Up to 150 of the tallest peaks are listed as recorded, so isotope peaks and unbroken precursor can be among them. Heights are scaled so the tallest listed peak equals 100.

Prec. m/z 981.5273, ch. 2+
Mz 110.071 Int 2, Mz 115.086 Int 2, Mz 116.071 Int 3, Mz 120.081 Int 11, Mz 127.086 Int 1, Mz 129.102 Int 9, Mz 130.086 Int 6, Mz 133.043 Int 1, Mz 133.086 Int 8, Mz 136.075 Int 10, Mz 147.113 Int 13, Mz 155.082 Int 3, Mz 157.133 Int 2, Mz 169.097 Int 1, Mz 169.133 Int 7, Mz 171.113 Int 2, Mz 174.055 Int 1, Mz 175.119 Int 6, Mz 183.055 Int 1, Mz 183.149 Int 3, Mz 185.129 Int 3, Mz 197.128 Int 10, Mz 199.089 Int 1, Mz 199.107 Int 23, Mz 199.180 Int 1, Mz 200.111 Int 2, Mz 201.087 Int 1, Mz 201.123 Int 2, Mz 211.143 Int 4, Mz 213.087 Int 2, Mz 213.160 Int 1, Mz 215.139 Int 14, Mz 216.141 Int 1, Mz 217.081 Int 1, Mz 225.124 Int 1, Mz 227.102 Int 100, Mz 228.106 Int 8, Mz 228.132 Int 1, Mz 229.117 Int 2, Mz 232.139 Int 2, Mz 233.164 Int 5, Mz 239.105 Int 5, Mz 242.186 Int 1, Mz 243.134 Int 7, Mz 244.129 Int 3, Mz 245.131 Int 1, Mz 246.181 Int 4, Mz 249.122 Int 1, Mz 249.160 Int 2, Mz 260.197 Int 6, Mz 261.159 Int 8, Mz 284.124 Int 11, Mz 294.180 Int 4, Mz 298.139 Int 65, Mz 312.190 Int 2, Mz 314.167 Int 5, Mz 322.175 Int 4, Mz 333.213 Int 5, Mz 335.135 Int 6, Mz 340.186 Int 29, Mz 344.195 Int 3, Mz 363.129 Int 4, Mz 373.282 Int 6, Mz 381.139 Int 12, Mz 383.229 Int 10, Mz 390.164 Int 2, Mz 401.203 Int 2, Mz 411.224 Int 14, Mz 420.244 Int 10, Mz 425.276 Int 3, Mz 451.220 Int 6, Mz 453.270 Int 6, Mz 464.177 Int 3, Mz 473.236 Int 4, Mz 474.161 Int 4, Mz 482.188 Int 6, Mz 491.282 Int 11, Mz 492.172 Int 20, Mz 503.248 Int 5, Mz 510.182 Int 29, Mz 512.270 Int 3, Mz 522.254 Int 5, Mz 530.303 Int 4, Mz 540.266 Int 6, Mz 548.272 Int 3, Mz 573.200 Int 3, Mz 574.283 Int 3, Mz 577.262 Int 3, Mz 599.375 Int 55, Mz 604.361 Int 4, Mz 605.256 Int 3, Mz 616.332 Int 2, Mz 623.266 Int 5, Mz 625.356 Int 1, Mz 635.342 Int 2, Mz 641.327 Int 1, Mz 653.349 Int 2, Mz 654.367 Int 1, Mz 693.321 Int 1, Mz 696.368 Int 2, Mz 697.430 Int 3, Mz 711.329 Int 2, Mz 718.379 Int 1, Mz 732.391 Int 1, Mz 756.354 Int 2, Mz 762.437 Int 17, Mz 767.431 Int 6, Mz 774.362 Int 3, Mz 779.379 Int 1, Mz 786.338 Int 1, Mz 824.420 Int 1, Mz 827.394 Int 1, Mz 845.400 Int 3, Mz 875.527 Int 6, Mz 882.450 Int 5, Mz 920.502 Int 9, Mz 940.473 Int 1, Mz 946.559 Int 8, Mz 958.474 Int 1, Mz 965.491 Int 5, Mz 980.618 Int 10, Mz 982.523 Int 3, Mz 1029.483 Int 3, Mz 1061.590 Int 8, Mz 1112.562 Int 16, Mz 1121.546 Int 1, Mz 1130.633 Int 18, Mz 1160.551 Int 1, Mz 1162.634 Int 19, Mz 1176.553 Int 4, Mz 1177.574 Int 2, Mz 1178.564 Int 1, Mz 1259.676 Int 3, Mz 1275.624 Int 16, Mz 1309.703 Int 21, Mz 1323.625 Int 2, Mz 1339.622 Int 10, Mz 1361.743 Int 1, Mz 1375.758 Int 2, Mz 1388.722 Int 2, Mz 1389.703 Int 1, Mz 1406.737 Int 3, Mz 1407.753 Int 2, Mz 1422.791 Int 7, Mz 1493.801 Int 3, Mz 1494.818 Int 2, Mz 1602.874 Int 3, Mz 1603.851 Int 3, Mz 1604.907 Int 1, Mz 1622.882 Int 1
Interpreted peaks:
- 147.113: y(1) +K
- 260.197: y(2) +L
- 373.282: y(3) +L
- 599.375: y(5) +PE
- 762.437: y(6) +Y
- 875.527: y(7) +L
- 946.559: y(8) +A
- 1061.590: y(9) +D
- 1162.634: y(10) +T
- 1309.703: y(11) +F
- 1422.791: y(12) +L
- 243.134: b(2) +EL
- 340.186: b(3) +P
- 540.266: b(5) +EA
- 653.349: b(6) +L
- 129.102: y(1)-H2O
- 130.086: y(1)-NH3
- 242.186: y(2)-H2O
- 225.124: b(2)-H2O
- 322.175: b(3)-H2O
- 451.220: b(4)-H2O
- 522.254: b(5)-H2O
- 635.342: b(6)-H2O
- 215.139: a(2)
- 312.190: a(3)
- 512.270: a(5)
- 625.356: a(6)
- 298.139: internal-PEA
- 390.164: internal-YPE
- 401.203: internal-TDAL
- 411.224: internal-LPEA
- 453.270: internal-PELL
- 503.248: internal-LYPE
- 120.081: immonium F
- 136.075: immonium Y
- 216.141: a(2) isotope
Leading candidate: ELPEALFTDALYPELLK
Assignment confidence: 99%
Mods: none; Molecular formula: C93H144N18O28; Bond coverage: 13 of 16; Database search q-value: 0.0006; Order not fixed by the main ion series: E1-L2, E4-A5, P13-E14

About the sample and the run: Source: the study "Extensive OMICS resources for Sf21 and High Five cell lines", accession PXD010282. The study's record names Spodoptera frugiperda and Trichoplusia ni. The sample was digested using trypsin. Where isotope peaks gave a fragment's charge, it was converted to its singly charged m/z.